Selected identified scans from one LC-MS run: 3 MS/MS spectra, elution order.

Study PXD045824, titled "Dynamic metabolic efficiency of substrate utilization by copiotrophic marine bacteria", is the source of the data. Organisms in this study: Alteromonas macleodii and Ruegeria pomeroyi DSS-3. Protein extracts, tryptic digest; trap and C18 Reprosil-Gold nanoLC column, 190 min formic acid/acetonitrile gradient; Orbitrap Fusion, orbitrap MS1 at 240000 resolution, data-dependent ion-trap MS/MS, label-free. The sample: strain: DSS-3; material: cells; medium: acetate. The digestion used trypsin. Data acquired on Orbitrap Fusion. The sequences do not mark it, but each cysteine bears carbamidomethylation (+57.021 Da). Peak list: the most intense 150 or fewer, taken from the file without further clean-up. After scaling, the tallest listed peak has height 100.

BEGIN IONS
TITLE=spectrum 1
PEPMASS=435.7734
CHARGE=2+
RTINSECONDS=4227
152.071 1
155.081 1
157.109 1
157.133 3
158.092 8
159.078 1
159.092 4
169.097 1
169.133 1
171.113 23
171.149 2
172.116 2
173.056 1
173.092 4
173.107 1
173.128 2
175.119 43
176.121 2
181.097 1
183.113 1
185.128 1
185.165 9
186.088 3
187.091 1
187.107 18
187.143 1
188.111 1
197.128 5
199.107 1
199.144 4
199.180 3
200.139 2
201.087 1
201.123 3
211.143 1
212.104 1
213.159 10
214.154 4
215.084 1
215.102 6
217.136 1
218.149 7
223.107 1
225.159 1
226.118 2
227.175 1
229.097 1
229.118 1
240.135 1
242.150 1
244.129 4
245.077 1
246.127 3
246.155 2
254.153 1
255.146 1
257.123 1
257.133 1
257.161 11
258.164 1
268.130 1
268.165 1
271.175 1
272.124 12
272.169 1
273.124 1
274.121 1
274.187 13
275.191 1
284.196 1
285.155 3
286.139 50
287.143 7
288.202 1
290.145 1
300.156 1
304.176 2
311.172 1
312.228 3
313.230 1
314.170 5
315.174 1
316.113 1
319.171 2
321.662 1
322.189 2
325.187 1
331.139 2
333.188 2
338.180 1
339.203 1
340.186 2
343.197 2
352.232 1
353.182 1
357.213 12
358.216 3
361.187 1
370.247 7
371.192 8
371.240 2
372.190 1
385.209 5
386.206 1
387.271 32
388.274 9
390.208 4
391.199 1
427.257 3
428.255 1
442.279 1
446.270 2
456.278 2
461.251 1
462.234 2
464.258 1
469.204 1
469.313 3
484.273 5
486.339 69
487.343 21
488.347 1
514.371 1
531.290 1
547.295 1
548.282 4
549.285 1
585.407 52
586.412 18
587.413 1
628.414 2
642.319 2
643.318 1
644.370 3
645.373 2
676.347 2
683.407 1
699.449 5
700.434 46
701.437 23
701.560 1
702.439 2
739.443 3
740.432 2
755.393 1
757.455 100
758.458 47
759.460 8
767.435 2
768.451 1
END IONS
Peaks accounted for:
* 157.109 = y1-H2O
* 158.092 = y1-NH3
* 171.113 = b2
* 171.149 = int. VV-CO
* 172.116 = b2 13C
* 173.056 = int. GD
* 175.119 = y1
* 176.121 = y1 13C
* 185.165 = int. VL-CO
* 187.107 = int. DV-CO
* 188.111 = int. DV-CO 13C
* 199.144 = int. VV
* 213.159 = int. VL
* 215.102 = int. DV
* 257.161 = y2-NH3
* 258.164 = y2-NH3 13C
* 268.130 = b3-H2O
* 272.124 = int. GDV
* 274.187 = y2
* 275.191 = y2 13C
* 286.139 = b3
* 287.143 = b3 13C
* 312.228 = int. VVL
* 313.230 = int. VVL 13C
* 314.170 = int. DVV
* 315.174 = int. DVV 13C
* 357.213 = a4
* 358.216 = a4 13C
* 370.247 = y3-NH3
* 371.192 = int. GDVV
* 385.209 = b4
* 387.271 = y3
* 388.274 = y3 13C
* 427.257 = precursor-NH3^2
* 456.278 = a5
* 469.313 = y4-NH3
* 484.273 = b5
* 486.339 = y4
* 487.343 = y4 13C
* 488.347 = y4 13C2
* 585.407 = y5
* 586.412 = y5 13C
* 587.413 = y5 13C2
* 683.407 = y6-NH3
* 700.434 = y6
* 701.437 = y6 13C
* 702.439 = y6 13C2
* 739.443 = y7-H2O
* 740.432 = y7-NH3
* 757.455 = y7
* 758.458 = y7 13C
* 759.460 = y7 13C2
First choice: LGDVVLVR
Reliability: 99%
Likely co-fragmented peptide: TAANLLLR, charge 2, m/z 436.27; its peaks: b2 173.092, b3 244.129, y2 288.202, y4 514.371, y5 628.414, y6 699.449

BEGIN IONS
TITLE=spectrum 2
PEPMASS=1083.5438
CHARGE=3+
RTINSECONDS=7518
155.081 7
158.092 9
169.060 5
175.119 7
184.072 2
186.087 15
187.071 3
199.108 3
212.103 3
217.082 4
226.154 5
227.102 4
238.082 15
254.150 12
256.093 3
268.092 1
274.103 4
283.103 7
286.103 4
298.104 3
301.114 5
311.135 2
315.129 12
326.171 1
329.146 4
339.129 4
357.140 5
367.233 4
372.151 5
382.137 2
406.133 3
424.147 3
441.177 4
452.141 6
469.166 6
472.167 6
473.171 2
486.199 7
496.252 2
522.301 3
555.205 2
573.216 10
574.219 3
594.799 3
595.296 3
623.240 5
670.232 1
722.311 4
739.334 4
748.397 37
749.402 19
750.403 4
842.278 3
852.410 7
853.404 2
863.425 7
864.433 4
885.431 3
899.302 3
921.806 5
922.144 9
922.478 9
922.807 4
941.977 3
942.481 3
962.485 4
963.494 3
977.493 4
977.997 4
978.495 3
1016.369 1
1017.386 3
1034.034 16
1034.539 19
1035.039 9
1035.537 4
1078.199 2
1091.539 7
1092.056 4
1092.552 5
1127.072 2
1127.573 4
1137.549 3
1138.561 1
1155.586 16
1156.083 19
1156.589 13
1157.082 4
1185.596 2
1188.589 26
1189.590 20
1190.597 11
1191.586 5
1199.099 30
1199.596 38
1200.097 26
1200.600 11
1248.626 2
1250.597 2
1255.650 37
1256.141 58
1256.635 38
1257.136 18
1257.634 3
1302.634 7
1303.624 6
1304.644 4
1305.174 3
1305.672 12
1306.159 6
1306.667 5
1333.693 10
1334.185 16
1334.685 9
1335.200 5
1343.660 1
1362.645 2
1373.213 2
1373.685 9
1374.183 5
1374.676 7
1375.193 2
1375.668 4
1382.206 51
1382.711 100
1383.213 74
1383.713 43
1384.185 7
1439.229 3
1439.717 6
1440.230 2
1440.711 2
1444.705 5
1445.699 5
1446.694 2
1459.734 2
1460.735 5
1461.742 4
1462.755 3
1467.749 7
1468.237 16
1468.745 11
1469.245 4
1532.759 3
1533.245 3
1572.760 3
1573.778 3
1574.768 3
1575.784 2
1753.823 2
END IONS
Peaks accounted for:
* 155.081 = int. PG
* 158.092 = a2
* 169.060 = b2-NH3
* 175.119 = y1
* 186.087 = b2
* 187.071 = int. EG
* 199.108 = int. EP-CO
* 212.103 = int. NP
* 227.102 = int. EP
* 254.150 = int. PGV
* 283.103 = int. EGN-H2O
* 298.104 = b3-NH3
* 301.114 = int. EGN
* 315.129 = b3
* 326.171 = int. EPV
* 367.233 = int. PGVL
* 372.151 = b4
* 469.166 = b5-NH3
* 486.199 = b5
* 496.252 = y4
* 623.240 = b7-NH3
* 722.311 = b8-NH3
* 739.334 = b8
* 852.410 = b9
* 885.431 = y14^2
* 941.977 = y15^2
* 942.481 = y15^2 13C
* 977.493 = y16^2
* 977.997 = y16^2 13C
* 978.495 = y16^2 13C2
* 1034.034 = y17^2
* 1034.539 = y17^2 13C
* 1035.039 = y17^2 13C2
* 1035.537 = y17^2 13C3
* 1091.539 = y18^2
* 1127.072 = y19^2
* 1127.573 = y19^2 13C
* 1137.549 = y9
* 1138.561 = y9 13C
* 1155.586 = y20^2
* 1156.083 = y20^2 13C
* 1156.589 = y20^2 13C2
* 1157.082 = y20^2 13C3
* 1199.099 = b23^2
* 1199.596 = b23^2 13C
* 1200.097 = b23^2 13C2
* 1200.600 = b23^2 13C3
* 1255.650 = y22^2
* 1256.141 = y22^2 13C
* 1256.635 = y22^2 13C2
* 1257.136 = y22^2 13C3
* 1305.174 = y23^2
* 1333.693 = y24^2
* 1334.185 = y24^2 13C
* 1334.685 = y24^2 13C2
* 1362.645 = y11-NH3
* 1373.213 = y25-H2O^2
* 1373.685 = y25-NH3^2
* 1374.183 = y25-NH3^2 13C
* 1374.676 = y25-NH3^2 13C2
* 1382.206 = y25^2
* 1382.711 = y25^2 13C
* 1383.213 = y25^2 13C2
* 1383.713 = y25^2 13C3
* 1439.229 = y26^2
* 1460.735 = y12-H2O
* 1461.742 = y12-H2O 13C
* 1462.755 = y12-H2O 13C2
* 1467.749 = y27^2
* 1753.823 = b18-NH3
First choice: NAEGNPGVLSGADLALYQVIEREPVCASYR
Reliability: 90%

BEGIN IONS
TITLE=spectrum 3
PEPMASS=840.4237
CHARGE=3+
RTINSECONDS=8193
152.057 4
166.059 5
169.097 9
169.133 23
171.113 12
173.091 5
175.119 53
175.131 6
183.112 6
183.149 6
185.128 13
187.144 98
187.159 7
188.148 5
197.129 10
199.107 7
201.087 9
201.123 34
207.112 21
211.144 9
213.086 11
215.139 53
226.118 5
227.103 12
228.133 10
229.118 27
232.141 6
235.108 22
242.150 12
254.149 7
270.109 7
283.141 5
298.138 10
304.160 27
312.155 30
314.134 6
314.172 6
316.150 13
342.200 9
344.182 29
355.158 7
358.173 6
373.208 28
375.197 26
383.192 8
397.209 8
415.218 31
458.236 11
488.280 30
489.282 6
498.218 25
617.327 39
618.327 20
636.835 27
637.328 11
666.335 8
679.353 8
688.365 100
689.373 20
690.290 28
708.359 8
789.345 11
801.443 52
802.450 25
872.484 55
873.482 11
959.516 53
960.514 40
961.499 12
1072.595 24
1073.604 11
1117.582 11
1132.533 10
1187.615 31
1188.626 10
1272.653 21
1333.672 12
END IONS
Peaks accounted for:
* 169.097 = int. AP
* 173.091 = int. EA-CO
* 175.119 = y1
* 183.112 = int. SL-H2O
* 185.128 = int. AL
* 187.144 = a2
* 188.148 = a2 13C
* 197.129 = b2-H2O
* 201.087 = int. EA
* 201.123 = int. SL
* 215.139 = b2
* 229.118 = int. LD
* 298.138 = int. EAP
* 304.160 = y2
* 312.155 = int. PVD
* 314.172 = int. IEA
* 316.150 = int. SLD
* 342.200 = int. LDL
* 344.182 = b3
* 358.173 = y3-NH3
* 375.197 = y3
* 383.192 = int. APVD
* 397.209 = b4-H2O
* 415.218 = b4
* 488.280 = y4
* 489.282 = y4 13C
* 498.218 = int. PVDAD
* 617.327 = y5
* 618.327 = y5 13C
* 688.365 = y6
* 689.373 = y6 13C
* 708.359 = b7-H2O
* 801.443 = y7
* 802.450 = y7 13C
* 872.484 = y8
* 873.482 = y8 13C
* 959.516 = y9
* 960.514 = y9 13C
* 1072.595 = y10
* 1073.604 = y10 13C
* 1132.533 = b11
* 1187.615 = y11
* 1188.626 = y11 13C
First choice: TIEAPVDADGYSLDLSALAELAER
Reliability: 99%